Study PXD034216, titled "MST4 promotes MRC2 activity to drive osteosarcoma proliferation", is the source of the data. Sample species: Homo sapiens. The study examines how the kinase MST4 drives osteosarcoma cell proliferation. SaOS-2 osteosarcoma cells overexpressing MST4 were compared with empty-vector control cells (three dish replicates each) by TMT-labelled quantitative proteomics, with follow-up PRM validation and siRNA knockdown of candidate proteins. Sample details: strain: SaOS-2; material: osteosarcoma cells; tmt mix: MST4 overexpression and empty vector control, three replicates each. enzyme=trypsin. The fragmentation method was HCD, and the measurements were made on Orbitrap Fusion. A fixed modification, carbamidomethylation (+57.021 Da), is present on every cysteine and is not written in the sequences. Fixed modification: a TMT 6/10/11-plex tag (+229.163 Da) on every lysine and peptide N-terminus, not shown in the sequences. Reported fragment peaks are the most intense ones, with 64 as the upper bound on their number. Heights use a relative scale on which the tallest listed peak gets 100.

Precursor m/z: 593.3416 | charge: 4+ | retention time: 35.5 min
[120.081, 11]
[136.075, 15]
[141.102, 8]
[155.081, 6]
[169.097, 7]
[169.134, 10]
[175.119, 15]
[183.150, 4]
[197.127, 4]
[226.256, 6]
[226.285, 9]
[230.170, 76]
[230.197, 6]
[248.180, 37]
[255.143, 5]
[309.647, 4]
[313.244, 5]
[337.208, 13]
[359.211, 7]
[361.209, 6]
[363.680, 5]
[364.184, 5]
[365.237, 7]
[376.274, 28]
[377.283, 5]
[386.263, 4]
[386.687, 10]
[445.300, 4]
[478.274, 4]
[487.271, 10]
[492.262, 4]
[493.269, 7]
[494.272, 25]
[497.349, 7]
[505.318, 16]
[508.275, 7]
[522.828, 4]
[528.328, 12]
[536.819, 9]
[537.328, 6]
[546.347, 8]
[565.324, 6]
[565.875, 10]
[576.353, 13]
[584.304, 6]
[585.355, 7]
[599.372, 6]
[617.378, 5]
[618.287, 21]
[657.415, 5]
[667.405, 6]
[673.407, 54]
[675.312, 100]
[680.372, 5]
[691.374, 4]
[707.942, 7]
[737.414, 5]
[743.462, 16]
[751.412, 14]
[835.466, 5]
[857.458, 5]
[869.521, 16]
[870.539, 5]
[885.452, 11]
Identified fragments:
675.31,b_5
230.17,intact tag
673.41,y_4
376.27,y_1
618.29,b_4
869.52,y_6
743.46,y_10^2
505.32,y_2
751.41,b_11^2
337.21,y_4^2
576.35,y_3
885.45,b_7
169.13,int PV-CO
141.10,int PA-CO
546.35,int TSK
359.21,b_1
707.94,y_9^2
169.10,int PA
155.08,int GP
857.46,a_7
657.42,y_8^2
617.38,int ATSK
197.13,int PV
Shortlist: {"EGSDGPLATSKPVPAEK": "99%"}
Formula: C96[13C]12H179N22[15N]3O33 | Calculated monoisotopic mass: 2369.3411 Da | Backbone bonds with an ion: 11 of 16 | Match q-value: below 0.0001 | Protein match: Signal recognition particle receptor subunit alpha (SRPRA, P08240) | Taxon: Homo sapiens | Order not shown by the fragments: G2-D4, P6-L7, S10-K11, P12-V13